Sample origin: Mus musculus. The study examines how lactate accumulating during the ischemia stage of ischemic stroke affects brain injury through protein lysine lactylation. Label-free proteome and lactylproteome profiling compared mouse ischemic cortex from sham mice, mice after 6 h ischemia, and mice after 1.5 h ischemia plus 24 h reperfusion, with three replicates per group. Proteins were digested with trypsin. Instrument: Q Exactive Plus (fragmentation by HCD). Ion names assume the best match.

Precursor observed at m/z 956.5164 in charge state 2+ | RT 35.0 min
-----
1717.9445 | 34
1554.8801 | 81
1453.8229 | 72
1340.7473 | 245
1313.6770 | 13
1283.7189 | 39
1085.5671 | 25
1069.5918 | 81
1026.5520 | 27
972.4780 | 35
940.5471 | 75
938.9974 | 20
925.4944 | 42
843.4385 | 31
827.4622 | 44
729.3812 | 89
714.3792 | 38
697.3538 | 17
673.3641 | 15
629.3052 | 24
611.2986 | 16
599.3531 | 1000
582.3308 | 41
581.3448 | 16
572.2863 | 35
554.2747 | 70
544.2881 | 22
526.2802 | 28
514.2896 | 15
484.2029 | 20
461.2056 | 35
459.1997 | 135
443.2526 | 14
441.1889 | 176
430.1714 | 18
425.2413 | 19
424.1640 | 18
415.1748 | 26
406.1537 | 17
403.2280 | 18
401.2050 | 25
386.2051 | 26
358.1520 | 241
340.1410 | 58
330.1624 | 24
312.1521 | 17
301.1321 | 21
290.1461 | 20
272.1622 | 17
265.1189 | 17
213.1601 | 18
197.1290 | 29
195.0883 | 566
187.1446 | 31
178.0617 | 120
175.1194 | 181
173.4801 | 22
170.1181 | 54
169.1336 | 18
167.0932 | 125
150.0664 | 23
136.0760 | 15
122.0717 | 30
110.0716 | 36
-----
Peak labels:
mz,ion
110.0716,imm(H)
136.0760,imm(Y)
167.0932,a2+
169.1336,int. PV-CO
175.1194,y1+
195.0883,b2+
197.1290,int. PV
213.1601,int. VL
265.1189,int. YT
272.1622,int. GK[+86.0368]
290.1461,y2+
301.1321,int. HY
340.1410,b3-H2O+
358.1520,b3+
386.2051,y3-NH3+
401.2050,int. GK[+86.0368]E
403.2280,y3+
425.2413,int. IDPV
441.1889,b4-H2O+
459.1997,b4+
514.2896,int. IGK[+86.0368]E
544.2881,a5+
554.2747,b5-H2O+
572.2863,b5+
581.3448,y5-H2O+
582.3308,y5-NH3+
599.3531,y5+
611.2986,b6-H2O+
629.3052,b6+
697.3538,y6-NH3+
714.3792,y6+
827.4622,y7+
843.4385,b7+
940.5471,y8+
972.4780,b8+
1069.5918,y9+
1085.5671,b9+
1283.7189,y10+
1313.6770,b11+
1340.7473,y11+
1453.8229,y12+
1554.8801,y13+
1717.9445,y14+
Putative peptide: GHYTIGK[+86.0368]EIIDPVLDR
Chance of being right: 0.90
Modified residues: hydroxyisobutyrylation on K7; Elemental formula: C86H138N22O27; Calculated monoisotopic mass: 1911.0102 Da; Mass error: +4.2 ppm; Explained intensity: 85%; Backbone bonds with an ion: 13 of 15; Protein's organism: Mus musculus; Observed mass: 1911.018 Da; Stretches of unproven order: G1-H2, P12-V13